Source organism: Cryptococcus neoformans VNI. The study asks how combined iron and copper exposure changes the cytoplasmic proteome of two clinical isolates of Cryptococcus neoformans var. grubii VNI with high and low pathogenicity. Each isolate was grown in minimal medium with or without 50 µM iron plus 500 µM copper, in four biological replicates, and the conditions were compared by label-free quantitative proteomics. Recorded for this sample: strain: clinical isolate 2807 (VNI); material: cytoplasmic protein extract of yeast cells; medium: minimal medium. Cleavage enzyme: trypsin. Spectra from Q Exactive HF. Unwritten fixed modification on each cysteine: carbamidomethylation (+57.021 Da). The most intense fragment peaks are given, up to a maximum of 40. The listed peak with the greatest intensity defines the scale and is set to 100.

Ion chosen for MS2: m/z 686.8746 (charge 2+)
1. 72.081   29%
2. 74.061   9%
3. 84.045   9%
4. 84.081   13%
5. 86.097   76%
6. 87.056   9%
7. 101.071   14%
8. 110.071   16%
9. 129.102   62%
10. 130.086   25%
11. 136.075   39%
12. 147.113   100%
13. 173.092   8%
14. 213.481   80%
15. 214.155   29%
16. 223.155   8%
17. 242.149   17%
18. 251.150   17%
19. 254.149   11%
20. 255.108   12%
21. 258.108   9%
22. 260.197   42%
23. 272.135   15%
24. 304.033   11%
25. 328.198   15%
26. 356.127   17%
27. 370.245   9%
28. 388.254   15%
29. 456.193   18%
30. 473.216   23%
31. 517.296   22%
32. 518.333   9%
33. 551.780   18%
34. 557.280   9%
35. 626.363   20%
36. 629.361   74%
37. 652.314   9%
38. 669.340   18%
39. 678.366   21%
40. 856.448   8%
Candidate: DRVAAITEEQLK (0.99)
Mass error: -0.8 ppm
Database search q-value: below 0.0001
Protein match: 5-methyltetrahydropteroyltriglutamate--homocysteine S-methyltransferase (CNAG_01890, J9VXF1)
Location: 402-413
Species: Cryptococcus neoformans
Residues whose order the peaks leave open: V3-I6, T7-E8
Identified fragments:
- 147.113: y1
- 260.197: y2
- 388.254: y3
- 517.296: y4
- 629.361: y11^2
- 272.135: b2
- 626.363: b6
- 856.448: b8
- 557.280: b10^2
- 129.102: y1-H2O
- 130.086: y1-NH3
- 370.245: y3-H2O
- 255.108: b2-NH3
- 678.366: precursor-NH3^2
- 214.155: internal QL-CO
- 242.149: internal QL
- 258.108: internal EQ
- 72.081: immonium V
- 74.061: immonium T
- 84.045: immonium E-H2O
- 84.081: immonium K-NH3
- 86.097: immonium L/I
- 101.071: immonium Q